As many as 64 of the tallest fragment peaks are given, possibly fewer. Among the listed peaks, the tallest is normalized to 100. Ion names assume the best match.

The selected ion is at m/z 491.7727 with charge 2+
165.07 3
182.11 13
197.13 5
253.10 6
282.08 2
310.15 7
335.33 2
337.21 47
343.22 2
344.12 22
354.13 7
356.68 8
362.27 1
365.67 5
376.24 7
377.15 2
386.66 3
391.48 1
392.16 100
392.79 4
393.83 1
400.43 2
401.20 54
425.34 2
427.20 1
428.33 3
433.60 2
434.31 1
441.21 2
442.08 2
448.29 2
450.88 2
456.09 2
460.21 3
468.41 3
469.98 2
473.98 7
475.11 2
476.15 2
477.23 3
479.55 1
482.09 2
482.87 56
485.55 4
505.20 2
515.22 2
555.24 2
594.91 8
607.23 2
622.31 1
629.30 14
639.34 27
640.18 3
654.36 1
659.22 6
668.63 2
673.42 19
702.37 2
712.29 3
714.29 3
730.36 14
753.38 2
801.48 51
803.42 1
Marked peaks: y1-NH3 = 165.07 | y1 = 182.11 | y2 = 253.10 | b1 = 344.12 | y3 = 354.13 | b2-H2O = 425.34 | precursor-H2O^2 = 482.87 | b4 = 629.30 | y6 = 639.34 | y6 isotope = 640.18 | b5 = 730.36 | b6 = 801.48
Ranking:
#1 [TMT6plex]-NVSVTAY, probability 0.85
#2 something unlisted, probability 0.15
Modified residues: a TMT 6/10/11-plex tag on the N-terminus
Chemical formula: C41[13C]4H72N9[15N]O14
Intensity explained: 38%
Bond coverage: 4 of 6
Residues the ladder does not order: V2-V4

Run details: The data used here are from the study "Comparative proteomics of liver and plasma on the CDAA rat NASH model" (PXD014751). Derived from Rattus norvegicus. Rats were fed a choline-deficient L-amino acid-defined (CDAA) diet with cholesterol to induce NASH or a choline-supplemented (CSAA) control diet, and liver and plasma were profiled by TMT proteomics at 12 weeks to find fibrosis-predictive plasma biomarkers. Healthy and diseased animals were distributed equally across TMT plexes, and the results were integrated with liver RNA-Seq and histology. Experimental condition: strain: Han Wistar (RjHan:WI); time: 12 weeks on diet; diet: CDAA and CSAA animals mixed in one TMT plex. The protease here was trypsin. Measured on Orbitrap Fusion Lumos (CID). Fragment m/z values are accurate only to about 0.5.